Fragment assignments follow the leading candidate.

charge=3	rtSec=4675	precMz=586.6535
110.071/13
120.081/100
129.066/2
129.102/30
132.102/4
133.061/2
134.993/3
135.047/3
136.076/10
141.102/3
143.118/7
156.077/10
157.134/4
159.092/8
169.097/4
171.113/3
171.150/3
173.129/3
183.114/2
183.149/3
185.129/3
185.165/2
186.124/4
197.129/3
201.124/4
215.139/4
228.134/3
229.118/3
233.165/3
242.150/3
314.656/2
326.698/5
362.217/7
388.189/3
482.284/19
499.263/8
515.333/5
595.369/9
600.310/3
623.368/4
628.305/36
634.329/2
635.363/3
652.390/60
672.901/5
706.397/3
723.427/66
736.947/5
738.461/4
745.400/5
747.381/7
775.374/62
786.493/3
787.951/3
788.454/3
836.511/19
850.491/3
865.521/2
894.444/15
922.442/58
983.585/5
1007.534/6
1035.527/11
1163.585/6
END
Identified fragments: {"156.077": "y1 +H", "482.284": "y4 +GRL", "595.369": "y5 +I", "652.390": "y6 +G", "326.698": "y6++", "723.427": "y7 +A", "362.217": "y7++", "836.511": "y8 +L", "983.585": "y9 +F", "499.263": "b4", "628.305": "b5 +E", "314.656": "b5++", "775.374": "b6 +F", "388.189": "b6++", "922.442": "b7 +F", "1035.527": "b8 +L", "1163.585": "b10 +AG", "745.400": "b13++ +IGR", "635.363": "y6-NH3", "706.397": "y7-NH3", "600.310": "a5", "747.381": "a6", "894.444": "a7", "1007.534": "a8", "129.066": "int AG", "143.118": "int GI-CO", "157.134": "int LA-CO", "171.113": "int GI", "185.129": "int LA", "228.134": "int NL", "242.150": "int LAG", "110.071": "Imm-H", "120.081": "Imm-F"}
Match: RDNLEFFLAGIGRLH
How sure: 0.99
Mods: none
Formula: C80H124N24O21
Calculated monoisotopic mass: 1756.9373 Da
Intensity explained: 80%
Neutral mass: 1756.939 Da
Residues the ladder does not order: R1-L4, G12-R13

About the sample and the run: The study's record names Escherichia coli and Homo sapiens. Sample conditions: strain: A549; material: cells. No digest: the peptides were measured without adding a protease. Recorded with HCD fragmentation (instrument: Orbitrap Exploris 480).